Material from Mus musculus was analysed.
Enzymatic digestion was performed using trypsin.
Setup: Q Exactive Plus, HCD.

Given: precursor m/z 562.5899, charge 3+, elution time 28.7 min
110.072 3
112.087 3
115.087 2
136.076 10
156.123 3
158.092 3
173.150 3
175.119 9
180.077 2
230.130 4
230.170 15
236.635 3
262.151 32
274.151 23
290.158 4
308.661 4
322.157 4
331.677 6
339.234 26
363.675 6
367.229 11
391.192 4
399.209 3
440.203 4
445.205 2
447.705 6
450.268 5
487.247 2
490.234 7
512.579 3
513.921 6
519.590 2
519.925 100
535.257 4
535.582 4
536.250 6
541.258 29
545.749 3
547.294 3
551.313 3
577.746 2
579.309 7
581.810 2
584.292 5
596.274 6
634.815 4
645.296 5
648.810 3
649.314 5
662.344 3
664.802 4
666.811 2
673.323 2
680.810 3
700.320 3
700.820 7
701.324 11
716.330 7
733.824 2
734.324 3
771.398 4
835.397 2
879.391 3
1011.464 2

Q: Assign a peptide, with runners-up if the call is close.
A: [TMT6plex]-HM[Oxidation]EM[Oxidation]YADRESR
How sure: 0.99
Next best: none

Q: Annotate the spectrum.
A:
110.072 imm H
112.087 imm R-NH3
136.076 imm Y
158.092 y(1)-NH3
175.119 y(1)
230.170 whole tag
262.151 y(2)
274.151 y(4)(2+)
322.157 b(3)(2+)
339.234 a(1)
367.229 b(1)
391.192 y(3)
440.203 y(7)-NH3(2+)
450.268 b(2)-CH4SO
541.258 precursor-CH4SO(3+)
547.294 y(4)
577.746 y(9)-H2O(2+)
579.309 b(3)-CH4SO
645.296 y(5)-NH3
716.330 y(6)-NH3
879.391 y(7)-NH3